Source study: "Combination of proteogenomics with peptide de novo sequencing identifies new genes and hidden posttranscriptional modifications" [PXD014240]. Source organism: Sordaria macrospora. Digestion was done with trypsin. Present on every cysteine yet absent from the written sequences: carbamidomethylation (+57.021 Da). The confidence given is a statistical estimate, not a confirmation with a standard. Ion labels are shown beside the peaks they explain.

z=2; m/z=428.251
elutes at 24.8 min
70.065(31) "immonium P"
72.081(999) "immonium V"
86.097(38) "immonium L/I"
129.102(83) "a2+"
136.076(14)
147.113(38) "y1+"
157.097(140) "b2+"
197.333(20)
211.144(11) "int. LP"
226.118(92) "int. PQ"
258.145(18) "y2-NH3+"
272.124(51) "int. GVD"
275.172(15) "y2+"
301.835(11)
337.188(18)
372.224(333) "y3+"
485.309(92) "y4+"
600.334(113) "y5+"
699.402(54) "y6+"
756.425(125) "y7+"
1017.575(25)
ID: VGVDLPQK
Chance of being right: 99%
Molecular formula: C38H66N10O12; Explained intensity: 96%; Bonds covered: 7 of 7; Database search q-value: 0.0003; Source protein: Phosphoglycerate kinase (SMACR_03048, A0A8S8ZW14); Position in protein: 177-184; Protein's organism: Sordaria macrospora; Observed mass: 854.487 Da; Specificity: one end was not made by the enzyme; Order taken from the database: none